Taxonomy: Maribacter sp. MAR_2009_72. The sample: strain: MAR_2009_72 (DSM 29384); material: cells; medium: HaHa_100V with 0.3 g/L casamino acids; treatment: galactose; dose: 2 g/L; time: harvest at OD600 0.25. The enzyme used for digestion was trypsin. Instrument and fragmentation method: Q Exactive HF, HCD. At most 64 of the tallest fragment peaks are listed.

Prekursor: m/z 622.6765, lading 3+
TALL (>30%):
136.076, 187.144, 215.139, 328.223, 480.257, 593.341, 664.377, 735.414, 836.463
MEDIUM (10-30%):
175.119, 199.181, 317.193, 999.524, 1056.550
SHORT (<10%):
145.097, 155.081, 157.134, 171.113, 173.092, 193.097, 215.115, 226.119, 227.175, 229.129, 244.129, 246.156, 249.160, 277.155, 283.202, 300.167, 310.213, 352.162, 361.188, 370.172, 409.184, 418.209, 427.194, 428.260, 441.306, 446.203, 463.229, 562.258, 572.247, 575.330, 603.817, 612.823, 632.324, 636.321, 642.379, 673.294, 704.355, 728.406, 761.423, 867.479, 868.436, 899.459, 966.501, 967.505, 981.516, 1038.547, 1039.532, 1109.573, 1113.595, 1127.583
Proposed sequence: TLIIGSGPAGYTAAIYAAR
Est. probability: 99%
Calculated mass: 1865.0047 Da
Mass error: +1.6 ppm
Share of listed intensity explained: 86%
Observed mass: 1865.008 Da
Order taken from the database: T1-L2, G5-G7
Marked peaks:
175.119	y1
246.156	y2
317.193	y3
480.257	y4
593.341	y5
664.377	y6
735.414	y7
836.463	y8
999.524	y9
1056.550	y10
1127.583	y11
612.823	y12++
215.139	b2
328.223	b3
441.306	b4
642.379	b7
229.129	y2-NH3
300.167	y3-NH3
463.229	y4-NH3
981.516	y9-H2O
1109.573	y11-H2O
603.817	y12-H2O++
632.324	y13-H2O++
704.355	y15-H2O++
310.213	b3-H2O
1113.595	b12-H2O
187.144	a2
145.097	internal TA-CO
155.081	internal GP
171.113	internal IG
173.092	internal TA
199.181	internal LI-CO
226.119	internal GPA
227.175	internal LI
244.129	internal TAA
249.160	internal IY-CO
277.155	internal IY
136.076	immonium Y